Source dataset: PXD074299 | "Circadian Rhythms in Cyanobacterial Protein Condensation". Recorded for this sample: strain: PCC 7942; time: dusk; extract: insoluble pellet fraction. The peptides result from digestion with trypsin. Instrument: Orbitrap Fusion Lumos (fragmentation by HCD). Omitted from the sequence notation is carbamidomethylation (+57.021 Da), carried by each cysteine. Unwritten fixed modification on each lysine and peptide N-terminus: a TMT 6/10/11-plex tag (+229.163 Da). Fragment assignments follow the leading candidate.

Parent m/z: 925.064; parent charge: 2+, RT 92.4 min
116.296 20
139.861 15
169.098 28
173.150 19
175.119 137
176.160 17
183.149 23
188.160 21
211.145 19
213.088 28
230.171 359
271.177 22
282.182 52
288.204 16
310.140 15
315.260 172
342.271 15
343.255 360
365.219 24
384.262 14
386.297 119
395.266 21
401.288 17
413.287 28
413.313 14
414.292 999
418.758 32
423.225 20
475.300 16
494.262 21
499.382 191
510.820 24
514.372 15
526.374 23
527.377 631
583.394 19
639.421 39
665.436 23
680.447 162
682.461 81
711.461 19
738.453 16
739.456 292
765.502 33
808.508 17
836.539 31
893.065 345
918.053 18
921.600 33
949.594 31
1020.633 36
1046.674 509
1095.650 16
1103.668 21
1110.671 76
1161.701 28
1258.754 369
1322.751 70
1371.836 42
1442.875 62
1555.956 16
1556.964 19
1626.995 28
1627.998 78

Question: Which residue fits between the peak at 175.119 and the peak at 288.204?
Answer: Delta = 113.085; match: leucine or isoleucine (L/I) (residue mass 113.084).

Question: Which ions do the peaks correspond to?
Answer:
175.119: y1
288.204: y2
401.288: y3
514.372: y4
682.461: y6
1110.671: y10
1322.751: y12
343.255: b1
414.292: b2
527.377: b3
739.456: b5
949.594: b7
1020.633: b8
271.177: y2-NH3
384.262: y3-NH3
665.436: y6-NH3
765.502: y7-CH4SO
836.539: y8-CH4SO
1046.674: y10-CH4SO
1161.701: y11-CH4SO
1258.754: y12-CH4SO
1371.836: y13-CH4SO
1442.875: y14-CH4SO
1103.668: b9-CH4SO
315.260: a1
386.297: a2
499.382: a3
711.461: a5
921.600: a7
893.065: prec-CH4SO^2
169.098: internal PA
183.149: internal IP-CO
211.145: internal IP
213.088: internal PD
282.182: internal AIP
310.140: internal PDP
395.266: internal PALL
423.225: internal IPDP
494.262: internal PDPIA
230.171: intact tag

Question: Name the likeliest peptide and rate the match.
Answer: LAIPDPIAM[Oxidation]PALLLR
Assignment confidence: very high, 99%

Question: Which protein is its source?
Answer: Nitrate import ATP-binding protein NrtC (nrtC, P38045), residues 398 to 412.

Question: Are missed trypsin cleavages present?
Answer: No, none.